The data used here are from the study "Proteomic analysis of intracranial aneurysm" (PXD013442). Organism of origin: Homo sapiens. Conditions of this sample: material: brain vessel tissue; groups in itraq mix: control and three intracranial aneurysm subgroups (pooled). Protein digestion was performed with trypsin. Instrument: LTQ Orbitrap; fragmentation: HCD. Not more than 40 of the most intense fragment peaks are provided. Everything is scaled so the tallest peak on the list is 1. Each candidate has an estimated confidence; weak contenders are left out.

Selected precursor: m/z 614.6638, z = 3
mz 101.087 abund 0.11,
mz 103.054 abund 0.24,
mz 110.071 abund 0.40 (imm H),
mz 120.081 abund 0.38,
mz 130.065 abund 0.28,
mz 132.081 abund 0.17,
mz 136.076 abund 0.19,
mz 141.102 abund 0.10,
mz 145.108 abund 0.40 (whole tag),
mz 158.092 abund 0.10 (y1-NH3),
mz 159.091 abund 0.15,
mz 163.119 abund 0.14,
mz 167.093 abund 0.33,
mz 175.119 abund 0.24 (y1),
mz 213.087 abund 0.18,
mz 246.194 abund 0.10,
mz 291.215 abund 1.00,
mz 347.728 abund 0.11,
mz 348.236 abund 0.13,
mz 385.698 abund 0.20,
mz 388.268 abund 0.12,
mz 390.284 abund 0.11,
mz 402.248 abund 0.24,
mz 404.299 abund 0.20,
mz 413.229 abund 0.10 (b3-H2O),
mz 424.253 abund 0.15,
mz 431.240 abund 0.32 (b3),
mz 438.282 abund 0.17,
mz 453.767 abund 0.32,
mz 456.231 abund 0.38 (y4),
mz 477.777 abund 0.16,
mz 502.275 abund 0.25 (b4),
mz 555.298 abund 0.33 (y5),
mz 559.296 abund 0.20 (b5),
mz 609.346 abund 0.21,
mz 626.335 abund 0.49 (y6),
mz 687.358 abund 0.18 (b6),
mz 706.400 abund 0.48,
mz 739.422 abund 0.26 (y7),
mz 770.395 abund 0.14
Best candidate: [+144.1021]-ASQAGQTALMLAVSHGR [0.99]
Elemental formula: C74[13C]3H132N25[15N]O24S; Calculated mass: 1840.9700 Da; Matched intensity: 37%; Bonds covered: 9 of 16; Residues the ladder does not order: A1-Q3, T7-M10, S14-G16